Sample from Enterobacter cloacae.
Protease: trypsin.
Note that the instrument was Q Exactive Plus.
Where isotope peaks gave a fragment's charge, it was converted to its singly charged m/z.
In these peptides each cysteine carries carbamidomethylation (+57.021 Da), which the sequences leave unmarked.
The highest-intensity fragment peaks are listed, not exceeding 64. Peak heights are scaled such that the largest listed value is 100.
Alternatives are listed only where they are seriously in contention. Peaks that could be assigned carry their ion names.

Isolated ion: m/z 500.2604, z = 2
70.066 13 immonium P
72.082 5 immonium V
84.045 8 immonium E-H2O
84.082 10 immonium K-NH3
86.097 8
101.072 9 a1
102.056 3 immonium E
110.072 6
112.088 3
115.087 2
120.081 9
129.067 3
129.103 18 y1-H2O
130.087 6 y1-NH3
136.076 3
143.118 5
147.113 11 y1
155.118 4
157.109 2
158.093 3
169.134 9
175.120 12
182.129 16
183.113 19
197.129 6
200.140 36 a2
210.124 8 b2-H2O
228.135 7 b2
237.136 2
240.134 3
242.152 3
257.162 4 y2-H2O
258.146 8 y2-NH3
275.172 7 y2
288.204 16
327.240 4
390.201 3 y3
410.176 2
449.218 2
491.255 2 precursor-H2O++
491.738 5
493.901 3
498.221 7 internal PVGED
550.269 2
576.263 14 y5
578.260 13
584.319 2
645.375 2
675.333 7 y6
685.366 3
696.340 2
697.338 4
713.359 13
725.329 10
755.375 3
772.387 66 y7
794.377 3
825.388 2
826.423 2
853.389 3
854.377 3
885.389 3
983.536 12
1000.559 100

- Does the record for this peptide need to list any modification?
  Modifications to report: none.

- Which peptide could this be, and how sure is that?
  QVPVGEDQK
Posterior probability: 99%

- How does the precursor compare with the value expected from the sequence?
  Calculation gives m/z 500.2589, hence an error of +3.0 ppm.

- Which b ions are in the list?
  b2.

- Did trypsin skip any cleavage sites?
  Zero.